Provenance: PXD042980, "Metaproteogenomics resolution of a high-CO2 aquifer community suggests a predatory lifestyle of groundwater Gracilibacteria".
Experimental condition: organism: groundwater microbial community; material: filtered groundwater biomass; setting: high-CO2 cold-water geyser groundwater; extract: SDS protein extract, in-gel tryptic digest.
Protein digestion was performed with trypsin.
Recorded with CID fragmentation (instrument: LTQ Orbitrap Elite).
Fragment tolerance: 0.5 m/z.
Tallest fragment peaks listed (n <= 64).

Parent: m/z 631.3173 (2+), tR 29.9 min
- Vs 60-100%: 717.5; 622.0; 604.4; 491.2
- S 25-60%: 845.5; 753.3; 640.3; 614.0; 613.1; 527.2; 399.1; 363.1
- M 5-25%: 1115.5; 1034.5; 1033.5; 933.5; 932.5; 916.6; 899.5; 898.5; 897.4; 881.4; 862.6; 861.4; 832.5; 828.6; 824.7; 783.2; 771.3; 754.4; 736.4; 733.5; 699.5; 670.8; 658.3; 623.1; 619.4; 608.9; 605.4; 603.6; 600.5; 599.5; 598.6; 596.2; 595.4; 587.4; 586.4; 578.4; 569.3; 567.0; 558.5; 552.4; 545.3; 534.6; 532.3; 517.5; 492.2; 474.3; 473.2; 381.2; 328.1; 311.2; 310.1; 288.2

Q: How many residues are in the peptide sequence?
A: It has 11 residues.

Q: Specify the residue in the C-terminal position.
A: Lysine, i.e. K.

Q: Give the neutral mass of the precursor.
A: Neutral mass = 2 × (m/z − 1.00728) = 1260.620 Da.

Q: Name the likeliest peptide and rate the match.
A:
1. ESEAQLIQSEK	secure, 99%

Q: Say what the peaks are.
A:
- 491.2: y4
- 604.4: y5
- 717.5: y6
- 622.0: precursor-H2O 2+
- 640.3: b6-H2O
- 753.3: b7-H2O
- 363.1: y3
- 845.5: y7
- 527.2: b5-H2O
- 399.1: b4-H2O
- 916.6: y8
- 899.5: b8
- 771.3: b7
- 328.1: b3-H2O
- 898.5: y8-H2O
- 473.2: y4-H2O
- 605.4: y5 M+1
- 545.3: b5
- 1115.5: b10
- 567.0: y10 2+
- 492.2: y4 M+1
- 658.3: b6
- 586.4: y5-H2O
- 699.5: y6-H2O